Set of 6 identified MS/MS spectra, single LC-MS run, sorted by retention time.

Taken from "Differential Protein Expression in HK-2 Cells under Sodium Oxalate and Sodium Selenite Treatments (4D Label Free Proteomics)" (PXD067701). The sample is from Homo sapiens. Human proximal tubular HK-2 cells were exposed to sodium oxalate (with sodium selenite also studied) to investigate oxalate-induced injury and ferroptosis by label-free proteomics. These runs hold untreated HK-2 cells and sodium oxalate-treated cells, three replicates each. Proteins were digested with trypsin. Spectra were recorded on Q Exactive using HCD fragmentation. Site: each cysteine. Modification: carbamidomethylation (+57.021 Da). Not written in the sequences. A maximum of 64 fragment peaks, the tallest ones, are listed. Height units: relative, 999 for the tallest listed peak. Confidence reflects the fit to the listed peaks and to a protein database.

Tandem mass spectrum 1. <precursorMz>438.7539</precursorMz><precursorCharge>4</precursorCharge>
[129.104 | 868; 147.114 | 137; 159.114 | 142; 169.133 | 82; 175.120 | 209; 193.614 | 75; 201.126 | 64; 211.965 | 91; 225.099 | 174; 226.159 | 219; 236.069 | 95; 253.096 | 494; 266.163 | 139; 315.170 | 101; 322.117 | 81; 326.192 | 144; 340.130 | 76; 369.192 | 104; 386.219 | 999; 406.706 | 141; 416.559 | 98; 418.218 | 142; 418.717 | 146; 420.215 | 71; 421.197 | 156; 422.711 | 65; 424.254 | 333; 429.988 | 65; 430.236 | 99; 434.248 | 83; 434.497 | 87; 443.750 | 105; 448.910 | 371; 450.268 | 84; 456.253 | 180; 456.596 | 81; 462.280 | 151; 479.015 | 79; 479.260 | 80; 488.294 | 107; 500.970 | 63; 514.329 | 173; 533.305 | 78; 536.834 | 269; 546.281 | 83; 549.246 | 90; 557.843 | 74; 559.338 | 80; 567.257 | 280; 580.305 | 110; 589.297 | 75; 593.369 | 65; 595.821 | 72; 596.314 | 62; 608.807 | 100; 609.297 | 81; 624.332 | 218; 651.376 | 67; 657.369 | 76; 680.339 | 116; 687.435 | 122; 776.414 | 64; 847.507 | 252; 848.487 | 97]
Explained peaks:
* 175.120 = y1
* 386.219 = y3
* 193.614 = y3^2
* 651.376 = y5
* 326.192 = y5^2
* 847.507 = y7
* 424.254 = y7^2
* 488.294 = y8^2
* 536.834 = y9^2
* 593.369 = y10^2
* 253.096 = b2
* 340.130 = b3
* 567.257 = b5
* 680.339 = b6
* 369.192 = y3-17
* 322.117 = b3-18
* 549.246 = b5-18
* 225.099 = a2
* 434.248 = parent-18^4
* 434.497 = parent-17^4
* 315.170 = int. SVQ
* 559.338 = int. PKPVH
* 687.435 = int. PKPVHK
Best match: DHSVQLPKPVHKPNR [0.99]
Modified residues: none | Species: Homo sapiens

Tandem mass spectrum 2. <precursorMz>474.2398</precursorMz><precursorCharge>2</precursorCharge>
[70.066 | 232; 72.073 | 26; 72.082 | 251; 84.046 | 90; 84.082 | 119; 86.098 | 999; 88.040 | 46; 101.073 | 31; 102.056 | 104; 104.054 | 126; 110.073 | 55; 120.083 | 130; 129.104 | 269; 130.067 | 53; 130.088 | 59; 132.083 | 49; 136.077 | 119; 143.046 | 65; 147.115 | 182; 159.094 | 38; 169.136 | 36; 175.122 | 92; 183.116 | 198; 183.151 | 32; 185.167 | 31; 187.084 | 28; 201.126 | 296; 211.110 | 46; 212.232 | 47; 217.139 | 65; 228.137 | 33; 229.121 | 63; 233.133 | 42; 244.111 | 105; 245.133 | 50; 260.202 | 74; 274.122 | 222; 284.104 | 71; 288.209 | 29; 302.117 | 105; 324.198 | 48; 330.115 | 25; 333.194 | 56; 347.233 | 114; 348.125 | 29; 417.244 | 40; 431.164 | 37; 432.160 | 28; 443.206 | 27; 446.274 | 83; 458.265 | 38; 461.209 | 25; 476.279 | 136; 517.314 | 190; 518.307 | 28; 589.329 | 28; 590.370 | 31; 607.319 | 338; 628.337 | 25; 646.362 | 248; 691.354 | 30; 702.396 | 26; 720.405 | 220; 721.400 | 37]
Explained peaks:
* 175.122 = y1
* 333.194 = y3
* 446.274 = y4
* 517.314 = y5
* 646.362 = y6
* 302.117 = b2
* 431.164 = b3
* 245.133 = y2-17
* 284.104 = b2-18
* 88.040 = a1
* 274.122 = a2
* 84.046 = E-18 immonium
* 86.098 = L/I immonium
* 102.056 = E immonium
* 159.094 = W immonium
Best match: DWEAIASR [0.98]
Modified residues: none | Species: Homo sapiens

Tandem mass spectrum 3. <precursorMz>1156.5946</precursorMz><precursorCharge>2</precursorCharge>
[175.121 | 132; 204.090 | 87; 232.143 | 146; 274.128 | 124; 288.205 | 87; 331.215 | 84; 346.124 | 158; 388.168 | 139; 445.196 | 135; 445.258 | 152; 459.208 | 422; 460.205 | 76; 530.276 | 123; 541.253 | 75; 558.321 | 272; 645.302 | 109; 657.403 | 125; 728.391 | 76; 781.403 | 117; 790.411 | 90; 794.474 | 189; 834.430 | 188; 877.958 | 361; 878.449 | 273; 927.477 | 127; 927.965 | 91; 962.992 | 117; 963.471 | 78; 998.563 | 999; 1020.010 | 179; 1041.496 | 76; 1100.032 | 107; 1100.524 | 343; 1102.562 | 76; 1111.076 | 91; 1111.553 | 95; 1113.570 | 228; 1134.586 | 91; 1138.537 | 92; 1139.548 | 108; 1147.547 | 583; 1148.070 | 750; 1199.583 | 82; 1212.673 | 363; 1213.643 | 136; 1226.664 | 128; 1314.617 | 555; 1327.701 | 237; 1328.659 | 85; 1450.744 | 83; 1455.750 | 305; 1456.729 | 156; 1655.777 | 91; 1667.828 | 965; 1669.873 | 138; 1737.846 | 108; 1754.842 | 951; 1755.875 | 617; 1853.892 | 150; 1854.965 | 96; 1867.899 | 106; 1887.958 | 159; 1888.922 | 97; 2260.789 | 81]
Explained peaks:
* 175.121 = y1
* 232.143 = y2
* 331.215 = y3
* 445.258 = y4
* 657.403 = y6
* 794.474 = y7
* 998.563 = y9
* 1113.570 = y10
* 1212.673 = y11
* 1327.701 = y12
* 1455.750 = y13
* 728.391 = y13^2
* 1667.828 = y15
* 834.430 = y15^2
* 877.958 = y16^2
* 927.477 = y17^2
* 962.992 = y18^2
* 1020.010 = y19^2
* 1100.032 = y20^2
* 274.128 = b2
* 388.168 = b3
* 459.208 = b4
* 645.302 = b6
* 1100.524 = b10
* 1199.583 = b11
* 1314.617 = b12
* 1655.777 = b15
* 1754.842 = b16
* 1867.899 = b17
* 1737.846 = y16-17
* 541.253 = b5-17
* 1148.070 = parent-17^2
Best match: ICNAVSPDKDVDGFHVINVGR [0.99]
Modified residues: only the fixed ones | Species: Homo sapiens

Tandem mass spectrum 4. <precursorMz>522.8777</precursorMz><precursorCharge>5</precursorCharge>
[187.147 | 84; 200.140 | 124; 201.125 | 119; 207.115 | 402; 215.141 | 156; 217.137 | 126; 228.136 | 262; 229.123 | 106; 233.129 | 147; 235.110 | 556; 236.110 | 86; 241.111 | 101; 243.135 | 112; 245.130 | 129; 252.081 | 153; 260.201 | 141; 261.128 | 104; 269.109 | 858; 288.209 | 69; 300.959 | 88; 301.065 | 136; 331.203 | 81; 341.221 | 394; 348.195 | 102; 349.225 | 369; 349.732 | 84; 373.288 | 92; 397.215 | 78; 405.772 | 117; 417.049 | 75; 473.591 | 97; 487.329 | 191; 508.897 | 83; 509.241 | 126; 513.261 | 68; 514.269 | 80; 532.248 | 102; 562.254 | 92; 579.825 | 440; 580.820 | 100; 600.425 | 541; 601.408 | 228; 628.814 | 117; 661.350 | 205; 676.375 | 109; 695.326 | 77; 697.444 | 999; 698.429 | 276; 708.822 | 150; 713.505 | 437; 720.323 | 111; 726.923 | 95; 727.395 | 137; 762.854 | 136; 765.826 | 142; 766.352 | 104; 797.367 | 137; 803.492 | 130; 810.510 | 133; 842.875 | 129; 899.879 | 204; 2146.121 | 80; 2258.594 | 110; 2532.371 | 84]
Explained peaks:
* 260.201 = y2
* 373.288 = y3
* 187.147 = y3^2
* 487.329 = y4
* 600.425 = y5
* 713.505 = y6
* 269.109 = b2
* 762.854 = b13^2
* 508.897 = b13^3
* 842.875 = b14^2
* 562.254 = b14^3
* 899.879 = b15^2
* 241.111 = a2
* 341.221 = int. LIN
Best match: MHPDLSPHLHTEECNVLINLLK [0.90]
Modified residues: only the fixed ones | Species: Homo sapiens

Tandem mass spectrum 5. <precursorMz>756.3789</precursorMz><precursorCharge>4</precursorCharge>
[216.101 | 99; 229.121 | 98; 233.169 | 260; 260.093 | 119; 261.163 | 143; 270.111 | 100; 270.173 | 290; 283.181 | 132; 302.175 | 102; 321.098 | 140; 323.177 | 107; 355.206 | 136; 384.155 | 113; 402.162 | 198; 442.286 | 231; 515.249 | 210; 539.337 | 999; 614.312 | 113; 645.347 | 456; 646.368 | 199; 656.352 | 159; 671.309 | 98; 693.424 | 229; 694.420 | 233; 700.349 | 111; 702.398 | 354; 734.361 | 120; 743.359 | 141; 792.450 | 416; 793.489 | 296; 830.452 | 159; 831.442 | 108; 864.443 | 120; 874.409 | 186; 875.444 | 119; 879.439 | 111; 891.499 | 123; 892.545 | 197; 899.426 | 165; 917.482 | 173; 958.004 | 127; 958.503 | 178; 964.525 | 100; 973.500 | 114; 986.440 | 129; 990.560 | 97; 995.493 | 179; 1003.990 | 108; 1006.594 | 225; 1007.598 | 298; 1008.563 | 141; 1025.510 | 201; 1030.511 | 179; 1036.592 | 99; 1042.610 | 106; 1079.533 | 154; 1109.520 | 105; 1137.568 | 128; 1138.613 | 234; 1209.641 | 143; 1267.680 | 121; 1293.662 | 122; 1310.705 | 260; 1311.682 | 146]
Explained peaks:
* 442.286 = y4
* 539.337 = y5
* 270.173 = y5^2
* 702.398 = y6
* 830.452 = y7
* 917.482 = y8
* 1025.510 = y18^2
* 260.093 = b3
* 402.162 = b5
* 515.249 = b6
* 614.312 = b7
* 743.359 = b8
* 874.409 = b9
* 384.155 = b5-18
* 1109.520 = b12-18
* 671.309 = int. PGKPMC
Best match: SGDAAIVEMVPGKPMCVESFSQYPPLGR [0.90]
Modified residues: only the fixed ones | Species: Homo sapiens

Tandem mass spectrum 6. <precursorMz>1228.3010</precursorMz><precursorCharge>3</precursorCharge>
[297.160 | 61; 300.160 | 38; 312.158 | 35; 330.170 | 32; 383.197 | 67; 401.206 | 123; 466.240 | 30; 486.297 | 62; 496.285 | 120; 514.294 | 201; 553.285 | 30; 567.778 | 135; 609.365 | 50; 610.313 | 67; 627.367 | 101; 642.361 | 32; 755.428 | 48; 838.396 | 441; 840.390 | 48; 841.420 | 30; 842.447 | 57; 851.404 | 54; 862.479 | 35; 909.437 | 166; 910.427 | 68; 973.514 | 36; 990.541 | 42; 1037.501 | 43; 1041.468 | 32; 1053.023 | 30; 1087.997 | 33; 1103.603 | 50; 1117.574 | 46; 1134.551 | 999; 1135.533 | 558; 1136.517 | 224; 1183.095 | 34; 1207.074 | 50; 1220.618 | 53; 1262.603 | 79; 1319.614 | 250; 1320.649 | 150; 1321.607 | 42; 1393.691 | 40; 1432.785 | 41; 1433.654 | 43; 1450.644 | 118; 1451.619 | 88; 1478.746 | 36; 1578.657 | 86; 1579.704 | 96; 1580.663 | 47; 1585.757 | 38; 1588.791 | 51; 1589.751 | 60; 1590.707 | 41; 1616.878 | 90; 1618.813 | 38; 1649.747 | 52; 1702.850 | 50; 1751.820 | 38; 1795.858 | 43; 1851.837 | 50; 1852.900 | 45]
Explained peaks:
* 466.240 = y3
* 838.396 = y7
* 909.437 = y8
* 1037.501 = y9
* 1134.551 = y10
* 567.778 = y10^2
* 1262.603 = y11
* 1319.614 = y12
* 1450.644 = y13
* 1649.747 = y15
* 1851.837 = y17
* 300.160 = b3
* 401.206 = b4
* 514.294 = b5
* 627.367 = b6
* 755.428 = b7
* 842.447 = b8
* 1616.878 = b16
* 1433.654 = y13-17
* 383.197 = b4-18
* 496.285 = b5-18
* 609.365 = b6-18
* 486.297 = a5
Best match: ALDTLIQSGPALSHLVSQTTAQMGQPQAPMGSYQR [0.99]
Modified residues: none | Species: Homo sapiens